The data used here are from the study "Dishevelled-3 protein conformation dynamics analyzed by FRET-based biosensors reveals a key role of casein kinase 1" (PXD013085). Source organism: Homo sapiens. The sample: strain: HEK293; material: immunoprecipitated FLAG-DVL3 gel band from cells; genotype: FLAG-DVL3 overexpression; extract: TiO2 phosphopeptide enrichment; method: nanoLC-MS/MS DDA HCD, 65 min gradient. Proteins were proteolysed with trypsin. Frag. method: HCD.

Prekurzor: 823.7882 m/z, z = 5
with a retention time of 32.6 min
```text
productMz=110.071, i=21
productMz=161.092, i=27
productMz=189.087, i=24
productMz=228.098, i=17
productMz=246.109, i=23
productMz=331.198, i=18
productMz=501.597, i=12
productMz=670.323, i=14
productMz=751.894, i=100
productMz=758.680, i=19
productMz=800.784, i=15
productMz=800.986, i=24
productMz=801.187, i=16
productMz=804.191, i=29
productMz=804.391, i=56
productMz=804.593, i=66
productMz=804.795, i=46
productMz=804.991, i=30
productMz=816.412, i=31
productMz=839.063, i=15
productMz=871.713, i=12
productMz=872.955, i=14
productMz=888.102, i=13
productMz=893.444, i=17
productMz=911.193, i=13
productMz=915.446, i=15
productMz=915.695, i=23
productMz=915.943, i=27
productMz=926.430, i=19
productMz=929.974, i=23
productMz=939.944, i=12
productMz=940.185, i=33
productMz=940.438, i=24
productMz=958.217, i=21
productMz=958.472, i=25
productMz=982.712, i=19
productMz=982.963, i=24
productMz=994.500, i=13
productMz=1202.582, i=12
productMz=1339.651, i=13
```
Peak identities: 751.89 = y13++ | 501.60 = y13+++ | 816.41 = y14++ | 872.96 = y15++ | 929.97 = y16++ | 994.50 = y17++ | 189.09 = b2 | 246.11 = b3 | 1202.58 = b12 | 1339.65 = b13 | 670.32 = b13++ | 871.71 = b24+++ | 228.10 = b3-H2O | 161.09 = a2 | 804.19 = p-H3PO4^5 | 110.07 = Imm-H | 804.39 = p-H3PO4^5 isotope | 804.59 = p-H3PO4^5 2nd isotope | 804.80 = p-H3PO4^5 3rd isotope
Peptide: TSGIGDSRPPSFHPNVS[+79.9663]SSHENLEPETETESVVSLRR [speculative, 30%]; or TSGIGDSRPPSFHPNVSS[+79.9663]SHENLEPETETESVVSLRR [speculative, 30%]; or TSGIGDSRPPSFHPNVSSS[+79.9663]HENLEPETETESVVSLRR [speculative, 25%]
Source protein: Segment polarity protein dishevelled homolog DVL-2 (DVL2, O14641) | Protein positions: 125-161 | Species: Homo sapiens